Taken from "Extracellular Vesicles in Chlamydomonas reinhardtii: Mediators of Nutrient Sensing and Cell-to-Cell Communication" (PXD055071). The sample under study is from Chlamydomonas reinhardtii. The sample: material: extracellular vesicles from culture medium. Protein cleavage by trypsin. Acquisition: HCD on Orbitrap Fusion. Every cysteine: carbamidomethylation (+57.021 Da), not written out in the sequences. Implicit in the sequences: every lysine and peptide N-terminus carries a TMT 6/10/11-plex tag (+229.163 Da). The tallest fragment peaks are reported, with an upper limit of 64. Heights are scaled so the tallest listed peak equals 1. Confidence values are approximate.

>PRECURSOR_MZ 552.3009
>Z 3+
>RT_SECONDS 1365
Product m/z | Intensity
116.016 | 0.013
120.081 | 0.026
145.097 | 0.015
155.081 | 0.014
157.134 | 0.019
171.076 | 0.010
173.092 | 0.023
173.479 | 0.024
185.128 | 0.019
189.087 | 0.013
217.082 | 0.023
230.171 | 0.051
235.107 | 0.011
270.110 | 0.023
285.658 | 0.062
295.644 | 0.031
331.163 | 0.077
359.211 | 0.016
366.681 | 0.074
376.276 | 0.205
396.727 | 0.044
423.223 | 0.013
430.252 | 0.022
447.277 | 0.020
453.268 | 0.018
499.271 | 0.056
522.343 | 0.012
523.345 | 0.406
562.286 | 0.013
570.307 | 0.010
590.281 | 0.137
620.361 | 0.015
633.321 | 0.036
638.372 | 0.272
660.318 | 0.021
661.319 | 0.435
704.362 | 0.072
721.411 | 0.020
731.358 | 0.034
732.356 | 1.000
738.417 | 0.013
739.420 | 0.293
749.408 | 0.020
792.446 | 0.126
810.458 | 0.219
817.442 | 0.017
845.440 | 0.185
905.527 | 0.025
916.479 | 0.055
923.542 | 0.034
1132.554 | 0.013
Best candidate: EACAAIATDFK [0.99]
Mods: only the fixed ones; Monoisotopic mass: 1653.8802 Da; Precursor mass error: +0.4 ppm; Matched intensity: 88%; Backbone bonds with an ion: 10 of 10; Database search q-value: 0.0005; From protein: Ysc84 actin-binding domain-containing protein (CHLRE_12g541400v5, A0A2K3D6V9); Position in protein: 219-229
Peaks accounted for: F immonium = 120.08 | internal-AT-CO = 145.10 | internal-AT-H2O = 155.08 | internal-AI-CO = 157.13 | internal-AT = 173.09 | internal-AI = 185.13 | internal-TD-CO = 189.09 | internal-TD = 217.08 | cleaved tag = 230.17 | b1+ = 359.21 | y1+ = 376.28 | y5-H2O++ = 396.73 | b2+ = 430.25 | y6-H2O++ = 453.27 | y2+ = 523.35 | a3+ = 562.29 | b3+ = 590.28 | y3-H2O+ = 620.36 | a4+ = 633.32 | y3+ = 638.37 | b4+ = 661.32 | a5+ = 704.36 | y4-H2O+ = 721.41 | b5+ = 732.36 | y4+ = 739.42 | y5-H2O+ = 792.45 | y5+ = 810.46 | a6+ = 817.44 | b6+ = 845.44 | y6-H2O+ = 905.53 | b7+ = 916.48 | y6+ = 923.54 | b9+ = 1132.55